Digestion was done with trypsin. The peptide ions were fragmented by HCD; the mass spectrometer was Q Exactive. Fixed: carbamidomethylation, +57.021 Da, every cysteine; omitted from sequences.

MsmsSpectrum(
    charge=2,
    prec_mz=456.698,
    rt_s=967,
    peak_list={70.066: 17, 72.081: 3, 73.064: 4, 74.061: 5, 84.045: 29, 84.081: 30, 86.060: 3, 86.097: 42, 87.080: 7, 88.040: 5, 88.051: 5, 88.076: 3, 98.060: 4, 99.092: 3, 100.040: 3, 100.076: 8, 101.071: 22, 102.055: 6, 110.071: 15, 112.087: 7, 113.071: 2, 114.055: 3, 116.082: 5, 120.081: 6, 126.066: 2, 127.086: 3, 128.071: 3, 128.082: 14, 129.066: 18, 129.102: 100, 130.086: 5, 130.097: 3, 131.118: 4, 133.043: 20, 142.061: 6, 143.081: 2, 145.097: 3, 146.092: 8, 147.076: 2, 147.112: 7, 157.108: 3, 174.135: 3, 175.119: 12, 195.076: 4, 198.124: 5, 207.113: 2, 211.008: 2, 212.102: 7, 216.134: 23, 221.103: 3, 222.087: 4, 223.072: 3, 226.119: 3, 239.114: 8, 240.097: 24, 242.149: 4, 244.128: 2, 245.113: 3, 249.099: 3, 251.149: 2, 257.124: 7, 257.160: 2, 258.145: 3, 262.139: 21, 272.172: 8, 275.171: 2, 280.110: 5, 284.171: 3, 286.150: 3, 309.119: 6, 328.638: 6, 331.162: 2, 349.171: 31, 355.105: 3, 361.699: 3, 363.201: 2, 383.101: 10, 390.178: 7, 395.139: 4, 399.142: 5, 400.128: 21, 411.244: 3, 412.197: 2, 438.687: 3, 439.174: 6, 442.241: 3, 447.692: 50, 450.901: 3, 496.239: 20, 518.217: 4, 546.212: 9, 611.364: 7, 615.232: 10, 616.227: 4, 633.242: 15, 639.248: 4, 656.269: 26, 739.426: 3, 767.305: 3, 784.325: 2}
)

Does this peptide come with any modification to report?
No.

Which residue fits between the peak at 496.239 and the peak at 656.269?
It works out to 160.030, which fits cysteine (C) with carbamidomethylation (residue mass 160.031).

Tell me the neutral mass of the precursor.
911.381 Da, found by subtracting 1.00728 from the m/z and multiplying the difference by 2.

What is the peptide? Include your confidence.
QQCFSKD
Reliability: confident

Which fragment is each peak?
84.045 = imm(Q-NH3); 84.081 = imm(K-NH3); 88.040 = imm(D); 101.071 = a1; 120.081 = imm(F); 133.043 = imm(C(cam)); 239.114 = b2-H2O; 240.097 = b2-NH3; 244.128 = y2-H2O; 245.113 = y2-NH3; 257.124 = b2; 262.139 = y2; 328.638 = y5^2; 331.162 = y3-H2O; 349.171 = y3; 363.201 = FSK internal; 390.178 = b6^2; 395.139 = CFS internal; 399.142 = b3-H2O; 400.128 = b3-NH3; 447.692 = precursor-H2O^2; 496.239 = y4; 546.212 = b4-H2O; 633.242 = b5-H2O; 639.248 = y5-NH3; 656.269 = y5; 767.305 = y6-NH3; 784.325 = y6